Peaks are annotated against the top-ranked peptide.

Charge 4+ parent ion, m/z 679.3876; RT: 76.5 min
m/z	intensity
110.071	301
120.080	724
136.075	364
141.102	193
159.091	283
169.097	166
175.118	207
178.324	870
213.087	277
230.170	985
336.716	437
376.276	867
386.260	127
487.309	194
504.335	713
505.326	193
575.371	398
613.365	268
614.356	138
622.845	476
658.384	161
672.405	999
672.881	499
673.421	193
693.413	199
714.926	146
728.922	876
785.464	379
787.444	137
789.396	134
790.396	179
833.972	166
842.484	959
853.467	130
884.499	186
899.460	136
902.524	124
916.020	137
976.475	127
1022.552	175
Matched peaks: 120.08 -> imm F; 141.10 -> internal PA-CO; 169.10 -> internal PA; 213.09 -> internal PD; 230.17 -> intact tag; 336.72 -> y4^2; 376.28 -> y1; 487.31 -> y2-NH3; 504.34 -> y2; 575.37 -> y3; 622.85 -> b8^2; 728.92 -> b10^2; 785.46 -> b11^2; 787.44 -> y5; 833.97 -> b12-NH3^2; 842.48 -> b12^2; 884.50 -> y6; 916.02 -> b13^2
Rank 1: EIRDK[TMT6plex]FPEVIINFPDPAQK[TMT6plex] (99%)
Modifications: a TMT 6/10/11-plex tag on K5 and a TMT 6/10/11-plex tag on K19
Backbone bonds with an ion: 10 of 18
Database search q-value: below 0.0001
Protein match: Vigilin (HDLBP, Q00341)
Protein positions: 532-550
Precursor neutral mass: 2713.521 Da
Residues whose order the peaks leave open: E1-E8, V9-I10

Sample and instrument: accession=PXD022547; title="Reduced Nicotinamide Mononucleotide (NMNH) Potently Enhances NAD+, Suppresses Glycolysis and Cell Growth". organism=Homo sapiens. Sample details: material: cultured cells. Protein cleavage by trypsin. These are HCD spectra acquired on Orbitrap Fusion Lumos.